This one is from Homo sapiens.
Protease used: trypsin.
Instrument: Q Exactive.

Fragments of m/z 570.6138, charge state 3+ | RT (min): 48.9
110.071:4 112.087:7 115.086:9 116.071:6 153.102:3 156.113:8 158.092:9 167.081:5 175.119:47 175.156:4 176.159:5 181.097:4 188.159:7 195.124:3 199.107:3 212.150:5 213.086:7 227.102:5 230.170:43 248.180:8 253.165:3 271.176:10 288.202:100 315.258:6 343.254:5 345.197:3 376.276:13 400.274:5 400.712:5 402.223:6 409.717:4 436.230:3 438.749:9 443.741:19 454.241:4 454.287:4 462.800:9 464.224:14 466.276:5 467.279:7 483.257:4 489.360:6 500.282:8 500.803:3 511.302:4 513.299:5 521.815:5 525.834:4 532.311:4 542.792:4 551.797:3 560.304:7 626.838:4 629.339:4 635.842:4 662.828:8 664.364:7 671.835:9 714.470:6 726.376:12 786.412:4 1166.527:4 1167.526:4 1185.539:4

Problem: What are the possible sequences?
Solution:
  (tmt)-LGC(cam)SRT(ph)PEPDIR: 0.98

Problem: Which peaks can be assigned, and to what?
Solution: y2 = 288.202, y1 = 175.119, tag ion = 230.170, b6-H3PO4(2+) = 443.741, y6 = 726.376, y2-NH3 = 271.176, y1-NH3 = 158.092, b10-H3PO4(2+) = 662.828, y4 = 500.282, immonium R-NH3 = 112.087, internal PD = 213.086, b3 = 560.304, b5(2+) = 402.223, a1 = 315.258, b1 = 343.254, b2 = 400.274, internal PE = 227.102, b5-NH3 = 786.412, y4-NH3 = 483.257, a3 = 532.311, internal PE-CO = 199.107

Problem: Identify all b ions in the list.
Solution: b1, b2, b3 and b5.